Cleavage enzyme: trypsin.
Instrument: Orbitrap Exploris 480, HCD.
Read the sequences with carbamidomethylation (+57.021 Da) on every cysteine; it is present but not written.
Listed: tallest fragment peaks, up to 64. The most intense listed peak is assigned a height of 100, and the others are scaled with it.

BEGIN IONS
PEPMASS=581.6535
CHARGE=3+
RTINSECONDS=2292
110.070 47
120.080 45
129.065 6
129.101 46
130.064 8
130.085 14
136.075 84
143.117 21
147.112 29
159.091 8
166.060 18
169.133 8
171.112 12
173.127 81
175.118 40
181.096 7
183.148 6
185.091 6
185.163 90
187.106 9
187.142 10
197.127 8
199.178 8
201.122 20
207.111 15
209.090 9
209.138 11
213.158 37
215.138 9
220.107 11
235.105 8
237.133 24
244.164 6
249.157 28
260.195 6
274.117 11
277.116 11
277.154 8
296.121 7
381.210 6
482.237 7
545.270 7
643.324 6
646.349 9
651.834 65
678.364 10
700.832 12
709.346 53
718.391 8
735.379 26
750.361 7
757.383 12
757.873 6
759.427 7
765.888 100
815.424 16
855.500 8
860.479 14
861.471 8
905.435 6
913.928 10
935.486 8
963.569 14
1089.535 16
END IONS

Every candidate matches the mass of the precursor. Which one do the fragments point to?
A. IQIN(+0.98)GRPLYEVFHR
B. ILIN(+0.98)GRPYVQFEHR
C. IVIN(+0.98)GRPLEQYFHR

C

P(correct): 0.99
Fragment assignments: [(110.070, "immonium H"), (120.080, "immonium F"), (136.075, "immonium Y"), (175.118, "y1"), (185.163, "a2"), (213.158, "b2"), (545.270, "y8^2+"), (643.324, "y10-NH3^2+"), (651.834, "y10^2+"), (700.832, "y11-NH3^2+"), (709.346, "y11^2+"), (750.361, "y5"), (765.888, "y12^2+"), (815.424, "y13^2+"), (1089.535, "y8")]